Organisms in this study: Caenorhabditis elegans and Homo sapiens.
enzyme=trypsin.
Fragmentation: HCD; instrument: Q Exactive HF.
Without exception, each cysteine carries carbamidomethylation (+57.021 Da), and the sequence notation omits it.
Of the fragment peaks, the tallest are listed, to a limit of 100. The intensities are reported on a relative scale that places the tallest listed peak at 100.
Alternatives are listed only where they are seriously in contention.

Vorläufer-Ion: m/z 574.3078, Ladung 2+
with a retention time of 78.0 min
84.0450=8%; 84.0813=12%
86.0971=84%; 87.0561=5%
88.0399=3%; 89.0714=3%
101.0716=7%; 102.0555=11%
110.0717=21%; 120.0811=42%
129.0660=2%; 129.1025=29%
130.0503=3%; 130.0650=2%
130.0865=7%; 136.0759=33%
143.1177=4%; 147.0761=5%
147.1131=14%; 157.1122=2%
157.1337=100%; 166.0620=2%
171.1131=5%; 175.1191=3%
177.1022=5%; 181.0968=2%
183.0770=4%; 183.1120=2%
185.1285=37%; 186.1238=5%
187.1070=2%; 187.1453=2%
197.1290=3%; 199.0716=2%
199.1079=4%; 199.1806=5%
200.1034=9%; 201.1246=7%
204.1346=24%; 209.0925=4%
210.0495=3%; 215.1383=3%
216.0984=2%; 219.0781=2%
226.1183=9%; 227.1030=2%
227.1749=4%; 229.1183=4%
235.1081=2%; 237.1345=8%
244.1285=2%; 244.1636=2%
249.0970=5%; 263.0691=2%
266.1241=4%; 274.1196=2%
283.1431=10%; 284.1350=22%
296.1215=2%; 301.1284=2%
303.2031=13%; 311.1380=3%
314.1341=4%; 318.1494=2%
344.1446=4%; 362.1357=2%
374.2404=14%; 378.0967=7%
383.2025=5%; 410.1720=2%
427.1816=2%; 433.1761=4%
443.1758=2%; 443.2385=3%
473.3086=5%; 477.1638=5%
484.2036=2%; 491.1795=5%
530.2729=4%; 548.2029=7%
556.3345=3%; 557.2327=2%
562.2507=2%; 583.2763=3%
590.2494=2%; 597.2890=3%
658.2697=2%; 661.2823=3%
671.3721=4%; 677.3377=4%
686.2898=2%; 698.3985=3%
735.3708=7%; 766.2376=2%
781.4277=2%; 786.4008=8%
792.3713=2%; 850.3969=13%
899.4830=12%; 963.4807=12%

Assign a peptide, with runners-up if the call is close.
1. AILDDM[Oxidation]VAVGK (near certain)

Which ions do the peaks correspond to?
mz,ion
84.08,Imm-K-NH3
86.10,Imm-L/I
88.04,Imm-D
129.10,y1-H2O
130.09,y1-NH3
143.12,internal VA-CO
147.11,y1
157.13,a2
171.11,internal VA
185.13,b2
186.12,y2-H2O
187.11,y2-NH3
199.18,internal IL-CO
201.12,internal LD-CO
204.13,y2
227.17,internal IL
229.12,internal LD
263.07,internal DM[Oxidation]
303.20,y3
318.15,internal M[Oxidation]VA
344.14,internal LDD
362.14,internal DM[Oxidation]V
374.24,y4
378.10,internal DDM[Oxidation]
433.18,internal DM[Oxidation]VA
473.31,y5
477.16,internal DDM[Oxidation]V
491.18,internal LDDM[Oxidation]
530.27,y10-NH3^2
671.37,y7-CH4SO
735.37,y7
786.40,y8-CH4SO
850.40,y8
899.48,y9-CH4SO
963.48,y9

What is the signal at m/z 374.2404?
Identity of m/z 374.2404: y4 - the last 4 residues (AVGK), charge 1+.

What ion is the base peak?
m/z 157.1337, ion a2, the first 2 residues (AI), charge 1+, minus CO.

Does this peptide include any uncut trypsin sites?
None.